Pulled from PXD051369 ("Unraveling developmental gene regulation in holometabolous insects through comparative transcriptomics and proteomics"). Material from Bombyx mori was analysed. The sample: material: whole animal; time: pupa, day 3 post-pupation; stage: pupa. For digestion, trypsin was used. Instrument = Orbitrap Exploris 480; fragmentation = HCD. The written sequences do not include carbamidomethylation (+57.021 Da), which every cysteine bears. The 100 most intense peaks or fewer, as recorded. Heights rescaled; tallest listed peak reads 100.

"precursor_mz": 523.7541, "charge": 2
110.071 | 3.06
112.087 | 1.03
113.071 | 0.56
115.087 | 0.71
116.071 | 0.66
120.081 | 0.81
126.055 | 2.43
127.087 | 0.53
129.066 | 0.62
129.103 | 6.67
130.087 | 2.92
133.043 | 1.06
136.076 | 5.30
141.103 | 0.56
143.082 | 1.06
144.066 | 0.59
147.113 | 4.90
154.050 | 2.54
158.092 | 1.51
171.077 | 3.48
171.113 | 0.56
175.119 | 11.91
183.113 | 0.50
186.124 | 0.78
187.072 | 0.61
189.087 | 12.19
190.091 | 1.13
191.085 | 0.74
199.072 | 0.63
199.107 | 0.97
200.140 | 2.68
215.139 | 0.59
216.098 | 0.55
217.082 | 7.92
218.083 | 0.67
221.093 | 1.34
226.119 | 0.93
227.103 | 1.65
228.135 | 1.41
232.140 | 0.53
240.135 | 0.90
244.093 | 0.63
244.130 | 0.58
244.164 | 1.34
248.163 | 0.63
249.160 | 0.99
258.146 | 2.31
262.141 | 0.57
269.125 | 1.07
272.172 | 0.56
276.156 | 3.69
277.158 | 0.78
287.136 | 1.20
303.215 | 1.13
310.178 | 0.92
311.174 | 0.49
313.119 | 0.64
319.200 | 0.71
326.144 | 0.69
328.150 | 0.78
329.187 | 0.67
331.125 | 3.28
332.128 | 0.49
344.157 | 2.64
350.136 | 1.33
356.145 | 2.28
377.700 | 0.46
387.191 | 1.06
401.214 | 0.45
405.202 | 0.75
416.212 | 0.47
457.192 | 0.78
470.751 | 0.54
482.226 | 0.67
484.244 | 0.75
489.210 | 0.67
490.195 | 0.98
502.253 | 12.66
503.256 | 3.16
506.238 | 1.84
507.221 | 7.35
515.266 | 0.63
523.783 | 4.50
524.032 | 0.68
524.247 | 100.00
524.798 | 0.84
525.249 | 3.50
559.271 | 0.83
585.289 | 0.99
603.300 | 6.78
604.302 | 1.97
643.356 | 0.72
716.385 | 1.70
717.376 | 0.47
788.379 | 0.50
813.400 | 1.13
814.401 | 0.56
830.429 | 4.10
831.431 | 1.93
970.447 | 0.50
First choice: SENITPEEK - high, 99%
Molecular formula: C43H71N11O19
Precursor mass error: +0.8 ppm
Bond coverage: 7 of 8
Observed mass: 1045.494 Da
Residues the ladder does not order: S1-E2
Assignments: {"502.253": "y4+", "189.087": "a2+", "217.082": "b2+", "603.300": "y5+", "129.103": "y1-H2O+", "147.113": "y1+", "830.429": "y7+", "276.156": "y2+", "331.125": "b3+", "503.256": "y4+ isotope", "130.087": "y1-NH3+", "200.140": "int. NI-CO", "258.146": "y2-H2O+", "356.145": "int. PEE", "604.302": "y5+ isotope", "831.431": "y7+ isotope", "716.385": "y6+", "227.103": "int. PE", "228.135": "int. NI", "813.400": "y7-NH3+", "190.091": "a2+ isotope", "387.191": "y3-H2O+", "585.289": "y5-H2O+", "199.107": "int. TP", "277.158": "y2+ isotope", "457.192": "int. TPEE", "328.150": "int. TPE", "484.244": "y4-H2O+", "405.202": "y3+", "218.083": "b2+ isotope", "313.119": "b3-H2O+", "199.072": "b2-H2O+", "244.093": "int. EN", "215.139": "int. IT", "171.113": "int. TP-CO", "814.401": "y7-NH3+ isotope", "216.098": "int. EN-CO", "332.128": "b3+ isotope"}